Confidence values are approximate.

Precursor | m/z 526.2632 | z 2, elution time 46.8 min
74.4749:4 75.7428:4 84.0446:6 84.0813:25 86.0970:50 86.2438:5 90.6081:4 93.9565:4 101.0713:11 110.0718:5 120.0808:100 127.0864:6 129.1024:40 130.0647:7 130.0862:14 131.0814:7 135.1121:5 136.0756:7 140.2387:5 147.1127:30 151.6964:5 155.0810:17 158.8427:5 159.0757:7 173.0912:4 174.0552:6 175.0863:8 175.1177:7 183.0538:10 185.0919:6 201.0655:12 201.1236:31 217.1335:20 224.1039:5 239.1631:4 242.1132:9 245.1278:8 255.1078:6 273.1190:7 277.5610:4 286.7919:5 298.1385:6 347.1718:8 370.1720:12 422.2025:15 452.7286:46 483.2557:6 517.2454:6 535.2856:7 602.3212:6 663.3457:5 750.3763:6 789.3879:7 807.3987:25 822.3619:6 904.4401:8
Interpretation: FPGSQLGW[Dioxidation]K (90%)
Molecular formula: C49H70N12O14
Precursor error: -1.5 ppm
Backbone bonds with an ion: 7 of 8
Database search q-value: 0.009
Protein match: Peptidase metallopeptidase domain-containing protein (ASPBRDRAFT_36076, A0A1L9UZ32)
Taxon: Aspergillus brasiliensis
Observed mass: 1050.512 Da
Order taken from the database: G7-W8
Peak assignments: 147.1127 -> y1 | 422.2025 -> y3 | 535.2856 -> y4 | 663.3457 -> y5 | 750.3763 -> y6 | 807.3987 -> y7 | 452.7286 -> y8^2+ | 245.1278 -> b2 | 129.1024 -> y1-H2O | 130.0862 -> y1-NH3 | 347.1718 -> y2-H2O | 789.3879 -> y7-H2O | 217.1335 -> a2 | 127.0864 -> internal PG-CO | 155.0810 -> internal PG | 224.1039 -> internal PGS-H2O | 242.1132 -> internal PGS | 255.1078 -> internal GSQ-H2O | 273.1190 -> internal GSQ | 370.1720 -> internal PGSQ | 483.2557 -> internal PGSQL | 84.0446 -> Imm-Q-NH3 | 84.0813 -> Imm-K-NH3 | 86.0970 -> Imm-L/I | 101.0713 -> Imm-Q | 120.0808 -> Imm-F

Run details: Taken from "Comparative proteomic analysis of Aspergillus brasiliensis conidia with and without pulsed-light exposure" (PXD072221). Sample source (organism): Aspergillus brasiliensis CBS 101740. Experimental condition: strain: CBS 101740; material: conidia; treatment: pulsed light; dose: 1.24 J/cm2. The digest was prepared with trypsin. The mass spectrometer was Q Exactive HF.